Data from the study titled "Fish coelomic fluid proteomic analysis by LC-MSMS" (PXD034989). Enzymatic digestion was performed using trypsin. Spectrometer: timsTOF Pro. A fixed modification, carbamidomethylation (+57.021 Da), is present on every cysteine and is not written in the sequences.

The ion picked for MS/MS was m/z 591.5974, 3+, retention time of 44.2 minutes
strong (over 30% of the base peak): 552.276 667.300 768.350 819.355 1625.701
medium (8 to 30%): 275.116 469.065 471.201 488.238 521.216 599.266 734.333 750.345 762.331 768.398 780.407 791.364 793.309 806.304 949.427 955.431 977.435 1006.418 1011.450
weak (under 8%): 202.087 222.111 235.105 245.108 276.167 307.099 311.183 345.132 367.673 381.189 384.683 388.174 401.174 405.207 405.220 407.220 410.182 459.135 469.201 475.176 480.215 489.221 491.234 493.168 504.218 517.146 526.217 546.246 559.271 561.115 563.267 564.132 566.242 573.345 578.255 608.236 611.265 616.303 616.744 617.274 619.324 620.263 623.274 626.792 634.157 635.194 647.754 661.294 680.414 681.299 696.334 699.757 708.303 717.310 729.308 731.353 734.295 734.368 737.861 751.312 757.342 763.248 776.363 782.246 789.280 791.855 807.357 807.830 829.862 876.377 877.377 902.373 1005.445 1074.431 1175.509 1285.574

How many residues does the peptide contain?
14 residues long.

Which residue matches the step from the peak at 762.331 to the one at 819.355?
That is a gap of 57.024, so it matches glycine (G) (residue mass 57.021).

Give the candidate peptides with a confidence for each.
GRPCQYGWTDFETR
Confidence: very high, 99%

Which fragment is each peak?
276.167 = y2; 311.183 = b3; 384.683 = y6^2; 401.174 = b7-H2O^2; 405.207 = y3; 410.182 = b7^2; 469.201 = y7-NH3^2; 552.276 = y4; 599.266 = b5; 611.265 = b10^2; 667.300 = y5; 734.333 = a6; 750.345 = y6-H2O; 751.312 = y6-NH3; 762.331 = b6; 768.350 = y6; 791.364 = a7; 819.355 = b7; 977.435 = a8; 1005.445 = b8; 1011.450 = y8

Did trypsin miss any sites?
Zero.

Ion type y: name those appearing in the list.
y2, y3, y4, y5, y6 and y8.

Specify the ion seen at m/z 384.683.
Peak m/z 384.683 -> y6^2: the last 6 residues (TDFETR), charge 2+.

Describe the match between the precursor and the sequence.
m/z calculated: 591.5985. Resulting error: -1.8 ppm.